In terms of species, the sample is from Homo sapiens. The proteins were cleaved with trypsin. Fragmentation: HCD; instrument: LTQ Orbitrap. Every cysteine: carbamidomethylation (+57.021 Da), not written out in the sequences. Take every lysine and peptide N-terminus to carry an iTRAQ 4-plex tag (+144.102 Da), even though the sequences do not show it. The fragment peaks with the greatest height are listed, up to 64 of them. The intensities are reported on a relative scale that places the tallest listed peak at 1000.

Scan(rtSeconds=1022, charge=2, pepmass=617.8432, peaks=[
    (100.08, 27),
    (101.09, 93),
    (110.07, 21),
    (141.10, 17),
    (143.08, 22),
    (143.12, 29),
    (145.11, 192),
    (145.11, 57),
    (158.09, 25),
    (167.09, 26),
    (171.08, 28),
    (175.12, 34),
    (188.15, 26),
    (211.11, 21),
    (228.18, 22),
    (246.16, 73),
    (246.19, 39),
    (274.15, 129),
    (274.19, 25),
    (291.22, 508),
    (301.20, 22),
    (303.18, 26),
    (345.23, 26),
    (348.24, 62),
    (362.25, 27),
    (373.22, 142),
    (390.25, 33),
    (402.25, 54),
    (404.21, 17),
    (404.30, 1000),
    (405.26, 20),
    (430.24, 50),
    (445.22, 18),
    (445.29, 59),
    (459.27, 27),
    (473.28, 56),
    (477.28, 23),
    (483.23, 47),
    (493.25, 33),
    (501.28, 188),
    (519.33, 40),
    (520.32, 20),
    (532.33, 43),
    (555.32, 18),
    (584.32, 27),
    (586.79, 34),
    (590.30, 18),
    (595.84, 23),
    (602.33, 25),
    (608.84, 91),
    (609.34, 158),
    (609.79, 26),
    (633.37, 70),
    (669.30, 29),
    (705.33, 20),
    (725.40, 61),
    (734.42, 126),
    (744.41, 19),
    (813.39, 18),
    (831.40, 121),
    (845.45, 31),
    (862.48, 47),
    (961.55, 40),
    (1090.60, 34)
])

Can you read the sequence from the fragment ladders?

Since the precursor at m/z 617.8432 has charge 2+, its neutral mass is 1233.672 Da.

y fragments, read from the C-terminus, starting with one water and one proton (19.018):
y1 291.22: +272.20 = K(+144.10)
y2 404.30: +113.08 = L/I
y3 519.33: +115.03 = D
y4 633.37: +114.04 = N
y5 734.42: +101.05 = T
y6 862.48: +128.06 = Q
y7 961.55: +99.07 = V
Last y ion to whole peptide (MH+): 273.13 = E with the terminal +144.10

b ladder as read from the N-terminus, with a proton (1.007) as the base:
b1 274.15: +273.14 = E with the terminal +144.10
b2 373.22: +99.07 = V
b3 501.28: +128.06 = Q
b4 602.33: +101.05 = T
b6 831.40: +229.07 = a gap that could be D + N
Between the last b ion and the whole peptide (MH+ - H2O): 385.27 = a gap that could be K(+144.10) + L/I

The peptide assignment is EVQTNDLK, for which the calculated mass is 1233.681 Da. The mass differences alone cannot distinguish L from I.

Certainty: very high, 99%
Fragment ions: 145.11 (cleaved tag) | 246.16 (a1) | 274.15 (b1) | 274.19 (y1-17) | 291.22 (y1) | 345.23 (a2) | 373.22 (b2) | 404.30 (y2) | 473.28 (a3) | 501.28 (b3) | 519.33 (y3) | 584.32 (b4-18) | 602.33 (b4) | 608.84 (precursor-18^2) | 609.34 (precursor-17^2) | 633.37 (y4) | 734.42 (y5) | 813.39 (b6-18) | 831.40 (b6) | 845.45 (y6-17) | 862.48 (y6) | 961.55 (y7)